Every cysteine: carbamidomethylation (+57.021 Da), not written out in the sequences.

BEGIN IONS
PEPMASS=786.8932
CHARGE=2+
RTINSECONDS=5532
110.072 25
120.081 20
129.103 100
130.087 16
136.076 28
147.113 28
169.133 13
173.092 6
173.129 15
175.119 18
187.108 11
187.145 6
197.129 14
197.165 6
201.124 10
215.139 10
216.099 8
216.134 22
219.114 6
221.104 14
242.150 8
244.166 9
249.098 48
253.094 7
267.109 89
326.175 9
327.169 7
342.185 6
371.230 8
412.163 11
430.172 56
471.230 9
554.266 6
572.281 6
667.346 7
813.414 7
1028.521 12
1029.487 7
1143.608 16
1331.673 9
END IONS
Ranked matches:
1. EHYPMLETLQSKP, 0.90
Chemical formula: C70H109N17O22S; Protein match: 2-oxoisovalerate dehydrogenase subunit alpha, mitochondrial (bckd-1A, O45924); Observed mass: 1571.772 Da
Ion assignments: Imm-H = 110.072 | Imm-Y = 136.076 | y(2)+ = 244.166 | b(2)-H2O+ = 249.098 | b(2)+ = 267.109 | internal PML = 342.185 | b(3)-H2O+ = 412.163 | b(3)+ = 430.172 | internal PMLE = 471.230 | y(10)+ = 1143.608

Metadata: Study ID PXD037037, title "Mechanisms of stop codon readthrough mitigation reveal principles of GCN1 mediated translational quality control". Species listed for the study: Caenorhabditis elegans and Homo sapiens. Digestion of the proteins employed trypsin. Fragmentation was carried out by HCD, with Q Exactive HF as the instrument.